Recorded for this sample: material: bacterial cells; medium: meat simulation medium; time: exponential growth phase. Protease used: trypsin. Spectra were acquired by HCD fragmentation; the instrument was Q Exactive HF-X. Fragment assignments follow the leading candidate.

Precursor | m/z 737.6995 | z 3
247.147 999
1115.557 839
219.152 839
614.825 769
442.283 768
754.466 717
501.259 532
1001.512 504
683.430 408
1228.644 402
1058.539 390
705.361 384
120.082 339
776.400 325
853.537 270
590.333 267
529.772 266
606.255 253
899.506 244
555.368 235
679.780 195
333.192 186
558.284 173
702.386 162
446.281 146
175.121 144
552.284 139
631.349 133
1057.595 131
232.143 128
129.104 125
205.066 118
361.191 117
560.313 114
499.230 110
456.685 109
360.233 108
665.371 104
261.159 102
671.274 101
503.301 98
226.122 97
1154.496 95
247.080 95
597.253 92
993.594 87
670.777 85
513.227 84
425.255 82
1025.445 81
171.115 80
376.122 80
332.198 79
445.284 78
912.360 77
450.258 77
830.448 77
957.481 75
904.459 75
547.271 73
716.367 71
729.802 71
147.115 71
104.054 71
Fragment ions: [(104.054, "M immonium"), (171.115, "a2"), (175.121, "y1"), (425.255, "y4-NH3"), (442.283, "y4"), (456.685, "b8^2+"), (513.227, "b9^2+"), (555.368, "y5"), (597.253, "b11-H2O^2+"), (606.255, "b11^2+"), (670.777, "b12-H2O^2+"), (671.274, "b12-H2O^2+ 13C"), (679.780, "b12^2+"), (683.430, "y6"), (716.367, "precursor-CH4SO^3+"), (754.466, "y7"), (853.537, "y8"), (912.360, "b8"), (993.594, "y10-CH4SO"), (1025.445, "b9"), (1057.595, "y10"), (1154.496, "b10")]
Candidate: TPEM[Oxidation]HADNLEGM[Oxidation]VAQIPGIR, high
Modified residues: oxidation on M4 and oxidation on M12; Error: +13.9 ppm; Intensity explained: 30%; Bond coverage: 10 of 19; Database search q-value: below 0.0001; Organism: Leuconostoc gelidum; Precursor neutral mass: 2210.077 Da; Order not shown by the fragments: T1-N8, P17-I19
Likely co-fragmented peptide: FVLGGPQADSGLTGR (2+, m/z 737.89): y2 232.143, b2 247.147, y3 333.192, b3 360.233, y4 446.281, y5 503.301, y6 590.333, y7 705.361, y8 776.400, y9 904.459, y10 1001.512, y11 1058.539, y12 1115.557, y13 1228.644